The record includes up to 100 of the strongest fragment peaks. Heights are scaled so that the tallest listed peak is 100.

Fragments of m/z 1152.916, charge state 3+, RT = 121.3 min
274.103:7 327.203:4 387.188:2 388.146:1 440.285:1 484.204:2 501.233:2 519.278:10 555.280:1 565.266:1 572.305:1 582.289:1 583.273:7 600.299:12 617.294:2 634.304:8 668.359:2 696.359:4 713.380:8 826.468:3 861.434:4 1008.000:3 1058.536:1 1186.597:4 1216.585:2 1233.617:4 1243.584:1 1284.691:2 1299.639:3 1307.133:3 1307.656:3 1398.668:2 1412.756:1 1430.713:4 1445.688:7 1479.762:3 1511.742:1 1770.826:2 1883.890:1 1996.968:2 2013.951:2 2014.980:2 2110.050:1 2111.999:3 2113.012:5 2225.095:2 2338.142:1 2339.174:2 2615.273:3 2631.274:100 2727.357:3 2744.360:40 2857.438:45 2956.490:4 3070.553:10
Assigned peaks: 519.278 is y5, 634.304 is y6 +N[+0.9840], 861.434 is y8 +NI, 1233.617 is y11 +QMI, 1445.688 is y13 +PD, 2014.980 is y18, 1008.000 is y18^2+, 2631.274 is y24, 2744.360 is y25 +I, 2857.438 is y26 +I, 2956.490 is y27 +V, 3070.553 is y28 +N, 274.103 is b3 +SGE, 387.188 is b4 +I, 501.233 is b5 +N, 600.299 is b6 +V, 713.380 is b7 +I, 826.468 is b8 +I, 1216.585 is y11-NH3, 1996.968 is y18-H2O, 2111.999 is y19-H2O, 1307.133 is y24-H2O^2+, 484.204 is b5-NH3, 582.289 is b6-H2O, 583.273 is b6-NH3, 696.359 is b7-NH3, 572.305 is a6, 327.203 is internal INV, 440.285 is internal INVI, 617.294 is internal PSAVFD, 2113.012 is y19-H2O M+1
Top hit: SGEINVIIPSAVFDGREVQPDQMININ[+0.9840]GSLDK (0.45) or SGELNVIIPSAVFDGREVQPDQMININ[+0.9840]GSLDK (0.45)

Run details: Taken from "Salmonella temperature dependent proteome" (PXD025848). The sample derives from Salmonella enterica subsp. enterica serovar Typhimurium str. 14028S. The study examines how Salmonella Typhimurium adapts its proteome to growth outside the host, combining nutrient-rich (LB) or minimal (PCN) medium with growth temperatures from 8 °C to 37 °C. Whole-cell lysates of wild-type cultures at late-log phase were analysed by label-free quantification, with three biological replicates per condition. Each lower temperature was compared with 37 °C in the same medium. Experimental condition: strain: 14028s (NCTC 12023); genotype: wild type; material: whole cell lysate; treatment: growth temperature 20 °C; medium: LB medium. enzyme=trypsin. Run on Q Exactive.